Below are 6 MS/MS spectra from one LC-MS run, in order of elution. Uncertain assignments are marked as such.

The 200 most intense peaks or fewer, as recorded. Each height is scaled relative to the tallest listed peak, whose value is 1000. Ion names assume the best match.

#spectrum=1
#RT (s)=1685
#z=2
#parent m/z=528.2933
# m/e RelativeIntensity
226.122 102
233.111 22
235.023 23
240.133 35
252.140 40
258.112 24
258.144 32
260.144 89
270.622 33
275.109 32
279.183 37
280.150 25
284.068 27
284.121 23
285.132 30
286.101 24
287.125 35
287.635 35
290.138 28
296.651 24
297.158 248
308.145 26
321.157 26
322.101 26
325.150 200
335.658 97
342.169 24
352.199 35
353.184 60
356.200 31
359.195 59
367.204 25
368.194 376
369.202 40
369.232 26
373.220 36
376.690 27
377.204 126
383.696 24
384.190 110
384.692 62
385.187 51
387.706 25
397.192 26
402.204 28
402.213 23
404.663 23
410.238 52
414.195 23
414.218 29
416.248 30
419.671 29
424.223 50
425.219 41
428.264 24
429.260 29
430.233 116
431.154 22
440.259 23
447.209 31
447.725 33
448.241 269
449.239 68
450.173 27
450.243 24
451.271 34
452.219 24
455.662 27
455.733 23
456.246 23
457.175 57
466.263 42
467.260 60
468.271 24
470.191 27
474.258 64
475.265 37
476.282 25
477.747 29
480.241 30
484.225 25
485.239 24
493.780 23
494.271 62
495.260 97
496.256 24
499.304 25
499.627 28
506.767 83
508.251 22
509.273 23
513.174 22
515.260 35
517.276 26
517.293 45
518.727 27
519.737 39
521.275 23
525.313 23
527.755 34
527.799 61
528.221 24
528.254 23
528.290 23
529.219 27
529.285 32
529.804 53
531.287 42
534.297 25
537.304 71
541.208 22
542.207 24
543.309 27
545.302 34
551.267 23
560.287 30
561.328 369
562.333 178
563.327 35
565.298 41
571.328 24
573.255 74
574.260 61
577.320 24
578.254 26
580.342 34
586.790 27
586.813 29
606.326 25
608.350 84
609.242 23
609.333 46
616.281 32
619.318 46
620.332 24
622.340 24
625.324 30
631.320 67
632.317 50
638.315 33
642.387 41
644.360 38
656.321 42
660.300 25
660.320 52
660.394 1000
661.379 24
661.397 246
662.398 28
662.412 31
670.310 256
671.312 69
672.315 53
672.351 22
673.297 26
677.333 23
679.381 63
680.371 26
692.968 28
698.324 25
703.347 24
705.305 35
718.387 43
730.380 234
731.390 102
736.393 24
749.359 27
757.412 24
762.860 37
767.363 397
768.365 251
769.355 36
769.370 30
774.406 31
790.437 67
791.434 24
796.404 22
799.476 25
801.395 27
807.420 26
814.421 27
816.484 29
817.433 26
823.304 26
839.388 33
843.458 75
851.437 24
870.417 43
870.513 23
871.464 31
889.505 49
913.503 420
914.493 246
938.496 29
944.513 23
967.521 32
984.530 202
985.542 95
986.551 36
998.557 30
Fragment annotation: 258.144: y2-H2O | 325.150: internal-AN[Ammonia-loss]GV | 353.184: internal-N[Ammonia-loss]GVV | 359.195: y3-H2O | 377.204: y3 | 430.233: y4-H2O | 448.241: y4 | 467.260: a6 | 495.260: b6 | 528.290: precursor^2 | 543.309: y5-H2O | 561.328: y5 | 562.333: y5 isotope | 608.350: b7 | 642.387: y6-H2O | 660.394: y6 | 661.379: b8-H2O | 661.397: y6 isotope | 662.398: y6 2nd isotope | 679.381: b8 | 816.484: y8 | 913.503: y9 | 967.521: y10-NH3 | 984.530: y10 | 985.542: y10 isotope | 986.551: y10 2nd isotope
Best candidate: AAN[Ammonia-loss]GVVLATEK
Probability correct: 75%
Runners-up: -

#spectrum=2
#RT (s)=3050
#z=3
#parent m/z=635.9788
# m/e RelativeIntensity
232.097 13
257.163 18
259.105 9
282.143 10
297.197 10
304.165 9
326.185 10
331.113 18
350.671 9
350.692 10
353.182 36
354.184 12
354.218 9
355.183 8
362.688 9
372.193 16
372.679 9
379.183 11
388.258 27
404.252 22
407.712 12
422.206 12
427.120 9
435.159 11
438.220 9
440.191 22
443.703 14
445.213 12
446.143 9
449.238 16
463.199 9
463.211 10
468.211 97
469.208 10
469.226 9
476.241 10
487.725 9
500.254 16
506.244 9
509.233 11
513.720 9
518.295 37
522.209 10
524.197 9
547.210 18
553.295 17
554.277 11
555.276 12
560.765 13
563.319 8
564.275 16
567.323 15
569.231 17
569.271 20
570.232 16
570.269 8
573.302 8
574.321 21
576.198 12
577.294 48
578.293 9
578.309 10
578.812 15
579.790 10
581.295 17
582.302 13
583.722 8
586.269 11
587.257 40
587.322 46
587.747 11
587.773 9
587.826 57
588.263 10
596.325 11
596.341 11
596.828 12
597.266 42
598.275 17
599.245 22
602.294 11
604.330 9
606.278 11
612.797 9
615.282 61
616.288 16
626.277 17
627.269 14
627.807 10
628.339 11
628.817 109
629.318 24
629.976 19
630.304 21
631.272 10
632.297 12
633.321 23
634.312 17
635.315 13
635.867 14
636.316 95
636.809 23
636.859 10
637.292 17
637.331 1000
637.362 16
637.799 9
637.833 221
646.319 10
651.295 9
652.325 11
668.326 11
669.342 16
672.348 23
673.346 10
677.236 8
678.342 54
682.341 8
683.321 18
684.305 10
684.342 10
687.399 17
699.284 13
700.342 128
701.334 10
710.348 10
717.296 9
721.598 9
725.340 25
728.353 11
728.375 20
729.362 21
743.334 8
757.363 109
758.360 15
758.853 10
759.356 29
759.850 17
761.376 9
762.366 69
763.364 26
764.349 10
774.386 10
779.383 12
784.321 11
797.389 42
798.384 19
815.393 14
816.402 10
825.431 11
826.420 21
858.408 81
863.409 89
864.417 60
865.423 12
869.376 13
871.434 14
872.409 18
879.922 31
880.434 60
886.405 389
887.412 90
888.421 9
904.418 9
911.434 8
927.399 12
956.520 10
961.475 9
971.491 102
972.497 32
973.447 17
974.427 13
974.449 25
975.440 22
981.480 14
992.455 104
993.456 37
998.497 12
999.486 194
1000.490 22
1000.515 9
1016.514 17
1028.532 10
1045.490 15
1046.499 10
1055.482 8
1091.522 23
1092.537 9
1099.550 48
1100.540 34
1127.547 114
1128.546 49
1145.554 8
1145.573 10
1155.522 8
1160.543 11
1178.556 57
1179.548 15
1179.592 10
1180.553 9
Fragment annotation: 259.105: b2-NH3 | 353.182: internal-QIQ[Ammonia-loss] | 354.184: internal-QIQ[Ammonia-loss] isotope | 372.193: b3-NH3 | 372.679: y6-H2O^2 | 404.252: y3 | 468.211: internal-QIQ[Ammonia-loss]D | 487.725: y8-H2O^2 | 500.254: b4 | 518.295: y4 | 597.266: b5-H2O | 598.275: b5-H2O isotope | 615.282: b5 | 616.288: b5 isotope | 629.976: precursor-H2O^3 | 630.304: precursor-H2O^3 isotope | 633.321: y5 | 646.319: y11^2 | 710.348: b6-H2O | 728.353: b6 | 759.356: y13^2 | 762.366: y6 | 763.364: y6 isotope | 797.389: b7-H2O | 815.393: b7 | 816.402: b7 isotope | 863.409: y7 | 864.417: y7 isotope | 865.423: y7 2nd isotope | 879.922: y15^2 | 974.449: y8-H2O | 975.440: y8-NH3 | 992.455: y8 | 993.456: y8 isotope | 1091.522: y9 | 1127.547: b10-NH3 | 1128.546: b10-NH3 isotope | 1160.543: y10-H2O | 1178.556: y10 | 1179.548: y10 isotope | 1180.553: y10 2nd isotope
Best candidate: FQIQ[Ammonia-loss]DISVETEDNKEK
Probability correct: 50%
Runners-up: FQ[Ammonia-loss]IQDISVETEDNKEK (25%)
Localization is not certain.

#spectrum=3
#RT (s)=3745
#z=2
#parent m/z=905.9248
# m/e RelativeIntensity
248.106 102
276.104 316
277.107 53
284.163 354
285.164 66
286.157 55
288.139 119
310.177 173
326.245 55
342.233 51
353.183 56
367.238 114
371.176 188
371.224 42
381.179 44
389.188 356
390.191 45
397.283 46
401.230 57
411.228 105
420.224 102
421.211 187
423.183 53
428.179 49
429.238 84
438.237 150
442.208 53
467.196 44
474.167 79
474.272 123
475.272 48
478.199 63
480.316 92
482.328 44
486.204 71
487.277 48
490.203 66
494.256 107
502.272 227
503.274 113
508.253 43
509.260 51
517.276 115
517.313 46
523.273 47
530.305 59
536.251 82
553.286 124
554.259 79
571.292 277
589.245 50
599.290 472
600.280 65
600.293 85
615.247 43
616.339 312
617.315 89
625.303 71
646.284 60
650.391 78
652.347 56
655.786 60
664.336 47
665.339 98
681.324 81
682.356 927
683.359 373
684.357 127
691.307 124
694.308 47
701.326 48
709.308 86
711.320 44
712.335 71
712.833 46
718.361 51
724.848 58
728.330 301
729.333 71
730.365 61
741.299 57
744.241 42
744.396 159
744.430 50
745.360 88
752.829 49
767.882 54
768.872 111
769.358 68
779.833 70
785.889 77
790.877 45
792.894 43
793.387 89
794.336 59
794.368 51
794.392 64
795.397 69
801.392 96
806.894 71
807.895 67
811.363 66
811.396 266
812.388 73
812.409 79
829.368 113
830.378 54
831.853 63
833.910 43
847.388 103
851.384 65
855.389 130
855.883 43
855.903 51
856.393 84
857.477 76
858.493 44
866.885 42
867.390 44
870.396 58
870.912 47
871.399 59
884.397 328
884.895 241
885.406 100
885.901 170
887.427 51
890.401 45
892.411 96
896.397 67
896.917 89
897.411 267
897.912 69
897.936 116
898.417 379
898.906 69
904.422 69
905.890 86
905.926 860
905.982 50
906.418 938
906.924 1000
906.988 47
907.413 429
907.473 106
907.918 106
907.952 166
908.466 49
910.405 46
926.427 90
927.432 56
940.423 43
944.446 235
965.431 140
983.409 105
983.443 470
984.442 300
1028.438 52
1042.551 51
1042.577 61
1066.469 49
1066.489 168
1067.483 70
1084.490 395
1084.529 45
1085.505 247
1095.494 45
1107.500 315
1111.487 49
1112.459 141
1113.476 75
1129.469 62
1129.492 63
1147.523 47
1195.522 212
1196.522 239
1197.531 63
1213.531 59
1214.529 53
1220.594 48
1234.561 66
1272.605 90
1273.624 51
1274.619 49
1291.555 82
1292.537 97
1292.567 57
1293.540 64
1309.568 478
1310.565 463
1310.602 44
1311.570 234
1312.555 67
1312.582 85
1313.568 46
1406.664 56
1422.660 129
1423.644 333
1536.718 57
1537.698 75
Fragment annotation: 248.106: a2 | 276.104: b2 | 277.107: b2 isotope | 288.139: internal-C[Propionamide]L | 310.177: y2 | 371.176: b3-H2O | 389.188: b3 | 390.191: b3 isotope | 420.224: y3-H2O | 421.211: y3-NH3 | 438.237: y3 | 474.272: a4 | 475.272: a4 isotope | 502.272: b4 | 503.274: b4 isotope | 536.251: internal-PFQY | 599.290: b5-NH3 | 600.293: b5-NH3 isotope | 646.284: y11-H2O^2 | 665.339: y5-NH3 | 682.356: y5 | 683.359: y5 isotope | 684.357: y5 2nd isotope | 728.330: b6-NH3 | 729.333: b6-NH3 isotope | 745.360: b6 | 793.387: y6-H2O | 794.368: y6-NH3 | 794.392: y6-H2O isotope | 811.363: b7-NH3 | 811.396: y6 | 855.389: y14^2 | 896.917: precursor-H2O^2 | 897.411: precursor-NH3^2 | 897.912: precursor-NH3^2 isotope | 905.926: precursor^2 | 926.427: y7 | 927.432: y7 isotope | 965.431: y8-H2O | 983.409: b9-NH3 | 983.443: y8 | 984.442: y8 isotope | 1066.489: y9 | 1111.487: b10-H2O | 1112.459: b10-NH3 | 1129.492: b10 | 1195.522: y10 | 1196.522: y10 isotope | 1197.531: y10 2nd isotope | 1291.555: y11-H2O | 1292.537: y11-NH3 | 1292.567: y11-H2O isotope | 1293.540: y11-NH3 isotope | 1309.568: y11 | 1310.565: y11 isotope | 1311.570: y11 2nd isotope | 1312.582: y11 3rd isotope | 1422.660: y12
Best candidate: TC[Propionamide]LLNET[Dehydrated]GDEPFQYK
Probability correct: 85%
Runners-up: -
Precursor mass error: +5.9 ppm | Bond coverage: 12 of 14 | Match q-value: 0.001

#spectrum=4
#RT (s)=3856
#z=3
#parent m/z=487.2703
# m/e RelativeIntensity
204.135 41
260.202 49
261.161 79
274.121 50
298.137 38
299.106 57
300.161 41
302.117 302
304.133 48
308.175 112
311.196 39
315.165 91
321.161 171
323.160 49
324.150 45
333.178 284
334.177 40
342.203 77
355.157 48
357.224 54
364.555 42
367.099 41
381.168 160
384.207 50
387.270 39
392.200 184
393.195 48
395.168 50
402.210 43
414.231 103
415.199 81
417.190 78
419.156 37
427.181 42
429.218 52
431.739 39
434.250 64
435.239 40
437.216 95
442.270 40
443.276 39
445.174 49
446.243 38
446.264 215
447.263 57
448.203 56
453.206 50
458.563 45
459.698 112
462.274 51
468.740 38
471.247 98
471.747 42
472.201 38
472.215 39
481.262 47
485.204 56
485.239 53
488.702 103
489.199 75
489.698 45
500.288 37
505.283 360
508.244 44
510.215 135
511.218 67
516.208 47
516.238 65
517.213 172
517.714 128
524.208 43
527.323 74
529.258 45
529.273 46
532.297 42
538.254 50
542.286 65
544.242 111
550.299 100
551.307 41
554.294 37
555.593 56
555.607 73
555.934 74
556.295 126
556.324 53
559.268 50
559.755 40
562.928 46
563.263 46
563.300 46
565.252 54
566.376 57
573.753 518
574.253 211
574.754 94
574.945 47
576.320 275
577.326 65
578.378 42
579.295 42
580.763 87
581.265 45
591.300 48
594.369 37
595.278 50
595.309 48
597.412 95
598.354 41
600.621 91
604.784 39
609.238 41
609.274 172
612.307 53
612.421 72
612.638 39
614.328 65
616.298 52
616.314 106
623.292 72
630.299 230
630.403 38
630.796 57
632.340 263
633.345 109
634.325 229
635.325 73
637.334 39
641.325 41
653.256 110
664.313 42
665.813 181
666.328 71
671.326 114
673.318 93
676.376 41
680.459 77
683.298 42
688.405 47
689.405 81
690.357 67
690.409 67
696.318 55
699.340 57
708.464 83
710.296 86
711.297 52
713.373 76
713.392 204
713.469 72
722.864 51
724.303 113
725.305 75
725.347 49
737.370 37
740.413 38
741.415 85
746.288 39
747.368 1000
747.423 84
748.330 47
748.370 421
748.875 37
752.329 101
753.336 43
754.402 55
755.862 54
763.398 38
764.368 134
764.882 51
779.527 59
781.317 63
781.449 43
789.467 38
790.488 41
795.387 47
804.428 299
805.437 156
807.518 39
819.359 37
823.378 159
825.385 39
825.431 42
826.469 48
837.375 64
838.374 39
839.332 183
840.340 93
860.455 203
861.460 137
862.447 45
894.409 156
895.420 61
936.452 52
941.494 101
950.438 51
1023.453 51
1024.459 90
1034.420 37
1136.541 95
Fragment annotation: 260.202: y2 | 414.231: b4 | 434.250: y3 | 481.262: precursor-H2O^3 | 505.283: y4 | 527.323: b5 | 598.354: b6 | 616.314: y5-H2O | 634.325: y5 | 635.325: y5 isotope | 713.392: b7 | 747.423: y6 | 826.469: b8 | 862.447: y7
Best candidate: KLN[Deamidated]GLADLEAC[Propionamide]IK
Probability correct: 65%
Runners-up: -

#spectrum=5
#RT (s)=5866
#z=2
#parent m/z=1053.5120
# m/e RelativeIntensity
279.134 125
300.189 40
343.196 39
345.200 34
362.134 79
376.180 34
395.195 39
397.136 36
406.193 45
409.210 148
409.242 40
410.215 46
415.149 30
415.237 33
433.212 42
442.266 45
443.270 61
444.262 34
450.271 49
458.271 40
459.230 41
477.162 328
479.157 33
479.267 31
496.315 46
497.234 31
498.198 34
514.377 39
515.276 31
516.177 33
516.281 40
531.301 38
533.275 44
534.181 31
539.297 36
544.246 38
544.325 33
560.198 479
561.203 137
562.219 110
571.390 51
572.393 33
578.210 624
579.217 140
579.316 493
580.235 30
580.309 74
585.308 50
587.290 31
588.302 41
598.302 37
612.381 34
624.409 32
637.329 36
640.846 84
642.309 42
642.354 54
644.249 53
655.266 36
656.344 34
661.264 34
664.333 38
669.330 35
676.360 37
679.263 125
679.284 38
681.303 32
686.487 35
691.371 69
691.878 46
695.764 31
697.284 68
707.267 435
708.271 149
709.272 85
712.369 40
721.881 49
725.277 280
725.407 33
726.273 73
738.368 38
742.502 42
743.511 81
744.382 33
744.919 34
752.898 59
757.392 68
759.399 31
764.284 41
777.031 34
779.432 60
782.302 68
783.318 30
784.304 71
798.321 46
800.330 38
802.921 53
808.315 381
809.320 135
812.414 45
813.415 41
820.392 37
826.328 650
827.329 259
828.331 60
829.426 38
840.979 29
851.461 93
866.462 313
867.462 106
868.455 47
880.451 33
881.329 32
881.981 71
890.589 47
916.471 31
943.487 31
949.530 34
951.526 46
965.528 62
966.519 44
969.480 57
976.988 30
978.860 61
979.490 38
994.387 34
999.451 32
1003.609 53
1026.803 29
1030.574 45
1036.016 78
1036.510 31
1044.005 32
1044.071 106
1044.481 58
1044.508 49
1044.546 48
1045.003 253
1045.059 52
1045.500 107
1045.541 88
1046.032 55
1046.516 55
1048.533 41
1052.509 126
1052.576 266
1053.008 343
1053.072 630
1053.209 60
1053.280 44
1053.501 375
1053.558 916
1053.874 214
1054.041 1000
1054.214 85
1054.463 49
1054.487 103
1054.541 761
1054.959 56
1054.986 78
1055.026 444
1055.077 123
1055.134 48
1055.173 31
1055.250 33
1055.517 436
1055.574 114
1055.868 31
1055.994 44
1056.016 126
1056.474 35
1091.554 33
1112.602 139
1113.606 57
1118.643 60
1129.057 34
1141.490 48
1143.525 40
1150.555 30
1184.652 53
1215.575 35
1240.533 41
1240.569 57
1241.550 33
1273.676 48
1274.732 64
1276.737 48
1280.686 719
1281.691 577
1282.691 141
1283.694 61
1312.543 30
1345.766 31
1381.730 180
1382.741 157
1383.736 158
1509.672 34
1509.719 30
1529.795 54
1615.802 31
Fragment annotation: 409.210: y3 | 410.215: y3 isotope | 415.237: internal-PAFV | 433.212: internal-SFTP | 560.198: b5-H2O | 561.203: b5-H2O isotope | 578.210: b5 | 579.217: b5 isotope | 579.316: y5 | 640.846: y12^2 | 691.371: y13^2 | 691.878: y13^2 isotope | 697.284: a6 | 707.267: b6-H2O | 708.271: b6-H2O isotope | 709.272: b6-H2O 2nd isotope | 725.277: b6 | 779.432: y7 | 808.315: b7-H2O | 809.320: b7-H2O isotope | 826.328: b7 | 827.329: b7 isotope | 828.331: b7 2nd isotope | 866.462: y8 | 867.462: y8 isotope | 965.528: y9 | 1044.508: precursor-H2O^2 | 1045.003: precursor-NH3^2 | 1045.500: precursor-NH3^2 isotope | 1053.501: precursor^2 | 1112.602: y10 | 1113.606: y10 isotope | 1141.490: b10 | 1240.569: b11 | 1280.686: y12 | 1281.691: y12 isotope | 1282.691: y12 2nd isotope | 1283.694: y12 3rd isotope | 1381.730: y13 | 1382.741: y13 isotope | 1383.736: y13 2nd isotope | 1509.672: b14-H2O
Best candidate: [Delta:H(2)C(2)]-YADDSFTPAFVSTVGIDFK
Probability correct: 90%
Runners-up: -
Precursor mass error: +4.8 ppm | Bond coverage: 9 of 18 | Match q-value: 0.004

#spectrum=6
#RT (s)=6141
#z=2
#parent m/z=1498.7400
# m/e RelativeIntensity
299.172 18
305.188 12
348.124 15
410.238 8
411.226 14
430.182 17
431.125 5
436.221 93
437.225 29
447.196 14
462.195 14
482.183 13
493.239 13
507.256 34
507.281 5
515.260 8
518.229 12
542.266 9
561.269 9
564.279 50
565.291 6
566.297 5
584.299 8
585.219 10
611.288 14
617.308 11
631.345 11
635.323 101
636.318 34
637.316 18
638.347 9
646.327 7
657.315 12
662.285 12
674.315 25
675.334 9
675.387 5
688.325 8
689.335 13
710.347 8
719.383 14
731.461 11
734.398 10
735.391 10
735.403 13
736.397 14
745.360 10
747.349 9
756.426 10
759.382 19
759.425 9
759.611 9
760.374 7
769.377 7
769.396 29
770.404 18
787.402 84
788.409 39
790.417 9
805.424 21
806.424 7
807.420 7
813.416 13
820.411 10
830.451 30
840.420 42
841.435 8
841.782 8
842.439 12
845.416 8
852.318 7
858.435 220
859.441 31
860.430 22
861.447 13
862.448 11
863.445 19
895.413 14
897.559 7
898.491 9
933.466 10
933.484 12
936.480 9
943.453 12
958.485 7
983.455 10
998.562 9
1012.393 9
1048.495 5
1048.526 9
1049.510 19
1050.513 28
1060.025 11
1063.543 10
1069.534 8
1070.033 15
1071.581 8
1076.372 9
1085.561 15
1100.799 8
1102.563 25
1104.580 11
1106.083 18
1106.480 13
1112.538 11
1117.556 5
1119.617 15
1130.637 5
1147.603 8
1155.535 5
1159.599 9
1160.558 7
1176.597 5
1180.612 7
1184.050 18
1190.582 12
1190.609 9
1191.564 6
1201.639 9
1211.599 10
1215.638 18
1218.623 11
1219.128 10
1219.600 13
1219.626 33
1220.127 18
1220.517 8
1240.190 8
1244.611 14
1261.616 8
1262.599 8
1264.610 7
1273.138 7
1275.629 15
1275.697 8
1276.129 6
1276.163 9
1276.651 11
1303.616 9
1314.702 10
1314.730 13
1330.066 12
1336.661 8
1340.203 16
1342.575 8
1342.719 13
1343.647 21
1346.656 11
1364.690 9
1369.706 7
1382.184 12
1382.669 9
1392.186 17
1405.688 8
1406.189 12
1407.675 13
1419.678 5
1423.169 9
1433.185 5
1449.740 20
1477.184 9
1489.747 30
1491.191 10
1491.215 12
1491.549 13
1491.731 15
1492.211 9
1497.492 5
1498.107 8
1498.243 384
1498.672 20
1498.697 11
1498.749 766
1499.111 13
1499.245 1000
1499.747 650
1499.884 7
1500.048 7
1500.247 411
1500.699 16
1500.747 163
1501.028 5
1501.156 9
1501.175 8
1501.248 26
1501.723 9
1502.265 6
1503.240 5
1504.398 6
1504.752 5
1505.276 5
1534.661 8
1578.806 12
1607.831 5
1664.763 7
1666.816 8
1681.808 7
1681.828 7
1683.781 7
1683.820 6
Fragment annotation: 299.172: internal-QAV | 348.124: internal-SME | 436.221: y4 | 437.225: y4 isotope | 447.196: b4 | 507.256: y5 | 542.266: b5-H2O | 564.279: y6 | 617.308: b6 | 635.323: y7 | 646.327: a7 | 674.315: b7 | 734.398: y8 | 769.396: b8-H2O | 770.404: b8-H2O isotope | 787.402: b8 | 788.409: b8 isotope | 805.424: y9 | 806.424: y9 isotope | 840.420: b9-H2O | 858.435: b9 | 859.441: b9 isotope | 933.484: y10 | 1048.526: y11 | 1070.033: y21^2 | 1102.563: b11 | 1190.582: y24^2 | 1215.638: b12 | 1244.611: y13-H2O | 1262.599: y13 | 1275.629: y26^2 | 1276.129: y26^2 isotope | 1314.702: b13 | 1405.688: y28^2 | 1406.189: y28^2 isotope | 1489.747: precursor-H2O^2 | 1498.749: precursor^2 | 1499.245: precursor^2 isotope | 1499.747: precursor^2 2nd isotope | 1500.247: precursor^2 3rd isotope | 1664.763: y17-H2O
Best candidate: VSMELGGLAPFIVFDSAN[Deamidated]VDQAVAGAMASK
Probability correct: 75%
Runners-up: VSMELGGLAPFIVFDSANVDQAVAGAMASK selected as M+1 (10%)
A deamidated peptide is hard to tell from a heavier isotope of the unmodified one.

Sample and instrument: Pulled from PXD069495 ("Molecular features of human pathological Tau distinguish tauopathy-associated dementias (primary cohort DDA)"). Origin (species): Homo sapiens. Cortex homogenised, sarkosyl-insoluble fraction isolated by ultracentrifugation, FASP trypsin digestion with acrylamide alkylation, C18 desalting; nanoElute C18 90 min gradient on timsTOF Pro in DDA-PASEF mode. Conditions of this sample: material: cerebral cortex; clinical group: chronic traumatic encephalopathy; extract: sarkosyl-insoluble fraction. The protein sample was treated with trypsin for digestion. Spectrometer: timsTOF Pro.